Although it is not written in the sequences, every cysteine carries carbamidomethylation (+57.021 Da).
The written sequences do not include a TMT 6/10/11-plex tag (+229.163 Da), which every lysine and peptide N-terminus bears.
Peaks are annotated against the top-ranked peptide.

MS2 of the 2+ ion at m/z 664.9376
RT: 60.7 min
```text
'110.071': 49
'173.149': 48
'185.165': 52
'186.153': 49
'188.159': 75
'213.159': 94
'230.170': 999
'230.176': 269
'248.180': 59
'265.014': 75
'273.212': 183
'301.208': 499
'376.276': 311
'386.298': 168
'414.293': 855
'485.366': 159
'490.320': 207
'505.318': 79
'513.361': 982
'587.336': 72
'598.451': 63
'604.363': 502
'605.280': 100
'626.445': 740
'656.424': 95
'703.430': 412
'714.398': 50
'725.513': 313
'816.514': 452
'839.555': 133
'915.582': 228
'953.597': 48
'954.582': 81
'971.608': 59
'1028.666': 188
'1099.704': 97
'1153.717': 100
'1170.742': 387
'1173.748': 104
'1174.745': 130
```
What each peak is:
376.28  y1
490.32  y2
604.36  y3
703.43  y4
816.51  y5
915.58  y6
1028.67  y7
301.21  b1
414.29  b2
513.36  b3
626.45  b4
725.51  b5
839.56  b6
953.60  b7
587.34  y3-NH3
273.21  a1
386.30  a2
485.37  a3
598.45  a4
656.42  p-NH3++
185.17  int LV-CO
213.16  int LV
230.17  intact tag
Best match: ALVLVNNK - secure, 99%
PTMs: only the fixed ones | Monoisotopic mass: 1327.8593 Da | Precursor error: +1.0 ppm | Explained intensity: 81%

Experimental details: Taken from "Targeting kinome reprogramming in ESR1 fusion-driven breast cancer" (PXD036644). The study's record names Homo sapiens and Mus musculus. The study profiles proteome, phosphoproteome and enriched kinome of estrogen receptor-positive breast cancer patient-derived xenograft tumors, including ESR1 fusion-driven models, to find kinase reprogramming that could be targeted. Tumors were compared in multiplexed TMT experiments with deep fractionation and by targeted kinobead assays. Sample details: material: patient-derived xenograft tumor; clinical group: ER-positive breast cancer; fraction: 04. Protein digestion was performed with trypsin. Measured on LTQ Orbitrap (HCD).